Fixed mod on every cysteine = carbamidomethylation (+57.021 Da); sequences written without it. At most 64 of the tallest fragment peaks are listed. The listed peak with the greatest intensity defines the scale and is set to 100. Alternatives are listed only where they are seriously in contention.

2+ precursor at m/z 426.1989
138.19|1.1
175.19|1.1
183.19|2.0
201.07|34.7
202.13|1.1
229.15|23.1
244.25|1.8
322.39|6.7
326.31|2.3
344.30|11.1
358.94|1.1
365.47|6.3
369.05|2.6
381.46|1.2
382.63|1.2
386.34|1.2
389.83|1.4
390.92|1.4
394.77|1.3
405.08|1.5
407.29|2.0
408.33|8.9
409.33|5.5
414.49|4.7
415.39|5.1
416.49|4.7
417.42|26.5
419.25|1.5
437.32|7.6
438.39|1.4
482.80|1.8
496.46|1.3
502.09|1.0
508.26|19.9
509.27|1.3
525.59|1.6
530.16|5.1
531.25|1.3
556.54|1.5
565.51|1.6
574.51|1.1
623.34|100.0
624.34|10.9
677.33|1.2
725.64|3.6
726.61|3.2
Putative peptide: DLDADFR [99%]
Mods: none; Theoretical neutral mass: 850.3821 Da; Backbone bonds with an ion: 5 of 6; Protein's organism: Mus musculus; Observed mass: 850.383 Da
Explained peaks: a2 = 201.07; b2 = 229.15; y2 = 322.39; b3-H2O = 326.31; b3 = 344.30; y6^2 = 369.05; b4 = 415.39; p-H2O^2 = 417.42; y3 = 437.32; y3+i = 438.39; y4 = 508.26; y4+i = 509.27; b5 = 530.16; b5+i = 531.25; y5 = 623.34; y5+i = 624.34

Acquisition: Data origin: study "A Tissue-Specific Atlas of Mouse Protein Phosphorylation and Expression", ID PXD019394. The sample comes from Mus musculus. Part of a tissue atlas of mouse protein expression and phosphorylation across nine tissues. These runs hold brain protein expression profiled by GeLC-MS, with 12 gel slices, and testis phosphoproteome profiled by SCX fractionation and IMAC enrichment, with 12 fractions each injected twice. The proteins underwent trypsin digestion. Mass spectrometer: LTQ Orbitrap. Fragmentation method: CID. MS2 resolution: low (0.5 m/z tolerance).